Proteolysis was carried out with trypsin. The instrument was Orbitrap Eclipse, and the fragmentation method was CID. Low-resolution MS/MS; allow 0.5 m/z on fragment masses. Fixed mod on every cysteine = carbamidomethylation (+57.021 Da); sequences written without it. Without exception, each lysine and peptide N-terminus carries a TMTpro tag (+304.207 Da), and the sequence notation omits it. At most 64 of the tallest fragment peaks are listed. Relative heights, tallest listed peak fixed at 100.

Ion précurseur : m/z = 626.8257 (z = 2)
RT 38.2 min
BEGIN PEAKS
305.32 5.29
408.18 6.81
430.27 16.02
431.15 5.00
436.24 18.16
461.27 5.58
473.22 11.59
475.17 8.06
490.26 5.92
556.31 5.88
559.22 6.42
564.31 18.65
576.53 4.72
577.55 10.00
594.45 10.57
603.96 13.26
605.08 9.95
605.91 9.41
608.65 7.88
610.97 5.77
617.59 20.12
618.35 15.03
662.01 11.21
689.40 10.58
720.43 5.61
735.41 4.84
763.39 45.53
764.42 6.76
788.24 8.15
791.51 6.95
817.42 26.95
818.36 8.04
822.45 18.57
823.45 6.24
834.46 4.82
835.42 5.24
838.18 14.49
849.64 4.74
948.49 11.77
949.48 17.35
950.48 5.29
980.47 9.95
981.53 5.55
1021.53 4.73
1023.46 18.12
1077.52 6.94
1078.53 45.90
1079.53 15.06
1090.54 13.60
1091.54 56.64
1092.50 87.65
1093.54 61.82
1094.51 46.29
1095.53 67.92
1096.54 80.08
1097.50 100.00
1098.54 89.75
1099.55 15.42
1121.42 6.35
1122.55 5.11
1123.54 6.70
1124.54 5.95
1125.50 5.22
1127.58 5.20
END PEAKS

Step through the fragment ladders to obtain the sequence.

In neutral form, the 2+ precursor at m/z 626.8257 has a mass of 1251.637 Da.

y ladder, starting at 19.018 for water plus a proton, read from the C-terminus:
y(n) 490.26: +471.24 = a gap (residues unknown)
y(n) 689.40: +199.14 = a gap (could be A + Q, in either order)
y(n) 817.42: +128.02 = Q
Gap between the last y ion and the whole peptide (MH+): 435.22 = M with the terminal +304.21

The b-ion series, read from the N-terminus, with a start of 1.007 (one proton):
b1 436.24: +435.23 = M with the terminal +304.21
b2 564.31: +128.07 = Q
b4 763.39: +199.08 = a gap (could be A + Q, in either order)
b5 949.48: +186.09 = W
b6 1078.53: +129.05 = E
From the last b ion to the whole peptide (MH+, less water): 156.10 = R

These steps get as far as MQ(199.08 Da)WER, leaving the gaps open.

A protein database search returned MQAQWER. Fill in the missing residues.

199.08: AQ, 199.096 by calculation
Whole peptide: calculated 1251.635 Da, measured 1251.637.

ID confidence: confident, 99%
What each peak is: 408.18 [a1] | 436.24 [b1] | 473.22 [y3-NH3] | 490.26 [y3] | 564.31 [b2] | 689.40 [y5] | 735.41 [a4] | 763.39 [b4] | 764.42 [b4 isotope] | 817.42 [y6] | 818.36 [y6 isotope] | 949.48 [b5] | 950.48 [b5 isotope] | 1078.53 [b6] | 1079.53 [b6 isotope]